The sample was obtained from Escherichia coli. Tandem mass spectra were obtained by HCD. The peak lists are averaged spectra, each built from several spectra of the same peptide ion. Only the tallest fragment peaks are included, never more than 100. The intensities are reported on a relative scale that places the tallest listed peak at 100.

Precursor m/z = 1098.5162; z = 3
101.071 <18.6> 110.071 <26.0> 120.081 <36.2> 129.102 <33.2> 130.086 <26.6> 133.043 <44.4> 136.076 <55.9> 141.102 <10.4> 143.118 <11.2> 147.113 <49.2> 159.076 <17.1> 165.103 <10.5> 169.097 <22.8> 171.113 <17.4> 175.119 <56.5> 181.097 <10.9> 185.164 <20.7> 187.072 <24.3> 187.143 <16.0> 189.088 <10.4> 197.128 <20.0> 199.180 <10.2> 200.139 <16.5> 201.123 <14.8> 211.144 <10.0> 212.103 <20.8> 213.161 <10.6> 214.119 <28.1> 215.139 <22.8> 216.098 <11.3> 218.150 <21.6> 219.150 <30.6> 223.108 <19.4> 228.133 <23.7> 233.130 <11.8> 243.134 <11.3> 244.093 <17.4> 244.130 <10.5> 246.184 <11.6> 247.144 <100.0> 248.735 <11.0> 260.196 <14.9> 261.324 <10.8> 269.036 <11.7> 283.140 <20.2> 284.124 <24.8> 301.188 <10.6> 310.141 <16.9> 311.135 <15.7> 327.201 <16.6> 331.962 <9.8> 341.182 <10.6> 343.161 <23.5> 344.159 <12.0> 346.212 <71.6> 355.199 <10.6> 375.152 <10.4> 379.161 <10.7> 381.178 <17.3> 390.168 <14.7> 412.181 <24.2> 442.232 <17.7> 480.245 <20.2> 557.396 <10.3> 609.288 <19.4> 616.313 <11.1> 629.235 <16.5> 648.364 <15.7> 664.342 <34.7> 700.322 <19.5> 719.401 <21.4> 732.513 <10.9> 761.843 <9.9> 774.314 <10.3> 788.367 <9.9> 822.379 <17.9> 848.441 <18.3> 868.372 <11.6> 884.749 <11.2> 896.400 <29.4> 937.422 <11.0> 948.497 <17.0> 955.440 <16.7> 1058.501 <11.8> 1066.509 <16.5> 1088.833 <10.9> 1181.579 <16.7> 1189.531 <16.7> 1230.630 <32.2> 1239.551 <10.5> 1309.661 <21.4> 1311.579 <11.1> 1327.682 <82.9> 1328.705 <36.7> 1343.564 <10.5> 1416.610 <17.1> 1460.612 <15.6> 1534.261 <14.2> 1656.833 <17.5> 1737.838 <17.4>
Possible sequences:
* VFVIN(+0.98)PGTPNAEC(+57.02)GVSYC(+57.02)PPDAVEATDTALK | low
* VFVINPGTPN(+0.98)AEC(+57.02)GVSYC(+57.02)PPDAVEATDTALK | low
The doubt is over which residue is modified.
From protein: Fe/S biogenesis protein NfuA (nfuA, P63020)
Taxon: Escherichia coli
Ions assigned (first sequence): y1+ at 147.113 | y2+ at 260.196 | y6+ at 648.364 | y7+ at 719.401 | y8+ at 848.441 | y12+ at 1230.630 | y13+ at 1327.682 | y13++ at 664.342 | y16+ at 1737.838 | b2+ at 247.144 | b3+ at 346.212 | y1-H2O+ at 129.102 | y1-NH3+ at 130.086 | y13-H2O+ at 1309.661 | a2+ at 219.150 | internal GVS at 244.130 | internal PNA at 283.140 | internal PDA at 284.124 | internal PPD at 310.141 | internal PPDA at 381.178 | internal PNAE at 412.181 | internal PPDAV at 480.245 | internal PPDAVE at 609.288 | internal PNAEC(+57.02)G at 629.235 | Imm-F at 120.081 | Imm-C(cam) at 133.043 | Imm-Y at 136.076 | y13+ 13C at 1328.705